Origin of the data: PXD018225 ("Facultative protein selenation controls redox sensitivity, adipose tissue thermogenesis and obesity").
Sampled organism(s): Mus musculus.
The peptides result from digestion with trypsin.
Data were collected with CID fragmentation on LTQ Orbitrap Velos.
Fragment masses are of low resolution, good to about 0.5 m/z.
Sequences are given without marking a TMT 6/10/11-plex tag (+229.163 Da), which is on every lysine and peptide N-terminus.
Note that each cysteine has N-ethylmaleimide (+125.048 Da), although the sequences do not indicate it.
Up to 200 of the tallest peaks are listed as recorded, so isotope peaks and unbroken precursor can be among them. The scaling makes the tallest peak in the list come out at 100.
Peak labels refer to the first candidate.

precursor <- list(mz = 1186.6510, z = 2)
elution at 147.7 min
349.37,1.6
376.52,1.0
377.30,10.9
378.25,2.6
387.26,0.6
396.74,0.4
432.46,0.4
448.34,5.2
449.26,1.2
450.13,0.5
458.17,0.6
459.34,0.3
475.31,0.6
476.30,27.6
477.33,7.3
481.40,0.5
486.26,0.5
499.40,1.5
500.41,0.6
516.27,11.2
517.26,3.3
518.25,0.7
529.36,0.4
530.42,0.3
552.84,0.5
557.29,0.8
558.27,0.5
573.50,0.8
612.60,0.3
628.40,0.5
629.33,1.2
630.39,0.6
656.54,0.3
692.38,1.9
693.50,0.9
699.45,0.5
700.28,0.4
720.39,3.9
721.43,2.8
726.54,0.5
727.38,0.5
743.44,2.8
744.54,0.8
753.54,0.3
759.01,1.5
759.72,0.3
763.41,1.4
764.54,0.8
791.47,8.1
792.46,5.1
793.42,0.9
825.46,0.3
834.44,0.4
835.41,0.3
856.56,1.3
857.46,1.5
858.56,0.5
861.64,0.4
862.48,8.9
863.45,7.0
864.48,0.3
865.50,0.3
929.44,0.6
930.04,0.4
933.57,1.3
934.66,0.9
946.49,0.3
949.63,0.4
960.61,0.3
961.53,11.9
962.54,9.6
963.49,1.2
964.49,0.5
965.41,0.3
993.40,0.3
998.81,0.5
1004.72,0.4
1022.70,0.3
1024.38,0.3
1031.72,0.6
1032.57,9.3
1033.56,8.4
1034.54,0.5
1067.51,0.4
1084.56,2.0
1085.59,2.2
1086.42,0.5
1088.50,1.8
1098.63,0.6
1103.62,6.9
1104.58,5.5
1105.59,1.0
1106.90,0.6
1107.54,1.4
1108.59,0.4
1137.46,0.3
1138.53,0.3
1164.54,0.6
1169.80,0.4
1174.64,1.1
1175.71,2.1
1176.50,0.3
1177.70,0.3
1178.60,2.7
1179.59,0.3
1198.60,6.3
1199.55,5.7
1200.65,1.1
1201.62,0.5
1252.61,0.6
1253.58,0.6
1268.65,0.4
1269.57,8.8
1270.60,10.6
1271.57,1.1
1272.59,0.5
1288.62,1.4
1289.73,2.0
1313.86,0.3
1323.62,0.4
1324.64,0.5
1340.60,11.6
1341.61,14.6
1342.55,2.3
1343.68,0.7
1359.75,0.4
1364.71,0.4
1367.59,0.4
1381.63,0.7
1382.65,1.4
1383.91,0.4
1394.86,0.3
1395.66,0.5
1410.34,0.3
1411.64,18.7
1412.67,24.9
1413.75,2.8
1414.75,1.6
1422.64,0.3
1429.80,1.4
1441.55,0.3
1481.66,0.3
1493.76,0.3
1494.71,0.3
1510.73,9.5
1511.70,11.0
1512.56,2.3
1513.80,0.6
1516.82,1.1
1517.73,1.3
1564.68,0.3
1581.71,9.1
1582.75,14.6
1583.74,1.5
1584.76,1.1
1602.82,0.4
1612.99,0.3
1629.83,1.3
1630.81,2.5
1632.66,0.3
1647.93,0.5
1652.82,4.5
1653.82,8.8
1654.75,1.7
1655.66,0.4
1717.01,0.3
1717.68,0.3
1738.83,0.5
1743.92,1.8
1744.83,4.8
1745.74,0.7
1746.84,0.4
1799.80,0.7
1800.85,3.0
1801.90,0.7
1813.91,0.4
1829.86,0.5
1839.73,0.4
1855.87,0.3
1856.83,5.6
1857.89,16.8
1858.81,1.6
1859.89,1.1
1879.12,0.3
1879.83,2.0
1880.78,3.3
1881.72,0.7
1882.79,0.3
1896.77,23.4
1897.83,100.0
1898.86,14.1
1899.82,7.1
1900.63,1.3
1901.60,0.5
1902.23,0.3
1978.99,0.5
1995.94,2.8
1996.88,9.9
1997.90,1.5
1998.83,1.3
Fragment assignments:
516.27 y4
743.44 y6 +NI
1198.60 y9 +NCI
1269.57 y10 +A
1340.60 y11 +A
1411.64 y12 +A
1510.73 y13 +V
1581.71 y14 +A
1652.82 y15 +A
1896.77 y17 +PF
1995.94 y18 +V
377.30 b1 +F
476.30 b2 +V
720.39 b4 +PF
791.47 b5 +A
862.48 b6 +A
961.53 b7 +V
1032.57 b8 +A
1103.62 b9 +A
1856.83 b15
1085.59 b9-H2O
1270.60 b11-H2O
448.34 a2
378.25 b1 iso1
477.33 b2 iso1
517.26 y4 iso1
744.54 y6 iso1
792.46 b5 iso1
1086.42 b9-H2O iso1
1104.58 b9 iso1
1199.55 y9 iso1
1271.57 b11-H2O iso1
1511.70 y13 iso1
Peptide candidates:
1. FVPFAAVAAANCINIPLMR, probability 99%
Theoretical neutral mass: 2371.2748 Da
Matched intensity: 42%
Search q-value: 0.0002